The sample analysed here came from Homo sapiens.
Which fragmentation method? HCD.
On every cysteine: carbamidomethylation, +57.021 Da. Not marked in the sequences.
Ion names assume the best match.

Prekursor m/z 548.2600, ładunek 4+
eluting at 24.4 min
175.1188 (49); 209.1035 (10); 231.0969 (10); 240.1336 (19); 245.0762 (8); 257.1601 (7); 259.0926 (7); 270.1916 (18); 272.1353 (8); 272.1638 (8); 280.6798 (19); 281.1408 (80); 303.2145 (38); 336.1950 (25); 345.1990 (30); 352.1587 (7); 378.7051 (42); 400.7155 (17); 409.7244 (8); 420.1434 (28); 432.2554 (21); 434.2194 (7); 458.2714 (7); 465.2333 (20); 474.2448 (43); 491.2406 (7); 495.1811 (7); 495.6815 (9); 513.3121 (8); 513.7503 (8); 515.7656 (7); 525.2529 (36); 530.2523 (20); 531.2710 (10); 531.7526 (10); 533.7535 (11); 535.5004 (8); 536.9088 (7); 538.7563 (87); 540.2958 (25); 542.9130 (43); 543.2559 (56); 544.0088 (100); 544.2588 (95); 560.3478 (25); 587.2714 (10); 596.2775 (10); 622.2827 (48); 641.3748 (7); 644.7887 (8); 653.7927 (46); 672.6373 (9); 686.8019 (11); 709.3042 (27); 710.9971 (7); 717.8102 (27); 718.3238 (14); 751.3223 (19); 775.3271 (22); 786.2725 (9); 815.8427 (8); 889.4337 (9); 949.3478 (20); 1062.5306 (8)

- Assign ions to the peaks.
  175.1188 y1, 231.0969 int. EE-CO, 245.0762 int. DE, 257.1601 b4^2, 259.0926 int. EE, 270.1916 b2, 272.1638 y4-NH3^2, 280.6798 y4^2, 303.2145 y2, 336.1950 y5-H2O^2, 345.1990 y5^2, 378.7051 b6^2, 400.7155 y6-H2O^2, 409.7244 y6^2, 432.2554 y3, 434.2194 b7-NH3^2, 465.2333 y7-H2O^2, 474.2448 y7^2, 491.2406 b8-H2O^2, 513.3121 b4, 531.7526 y8^2, 544.0088 prec-NH3^4, 544.2588 prec-NH3^4 M+1, 560.3478 y4, 587.2714 y9-H2O^2, 596.2775 y9^2, 622.2827 b10^2, 641.3748 b5, 644.7887 y10-H2O^2, 653.7927 y10^2, 672.6373 b16^3, 686.8019 b11^2, 709.3042 y11-NH3^2, 717.8102 y11^2, 751.3223 b12^2, 775.3271 y12^2, 815.8427 b13^2

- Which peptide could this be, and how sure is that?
  RLKDQDQDEDEEEKEKR
Assignment confidence: high
Other contenders: none

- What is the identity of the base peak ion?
  It is prec-NH3^4 at m/z 544.0088: the whole peptide after loss of ammonia.

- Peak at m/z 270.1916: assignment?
  The ion at m/z 270.1916 is b2, corresponding to the first 2 residues (RL), charge 1+.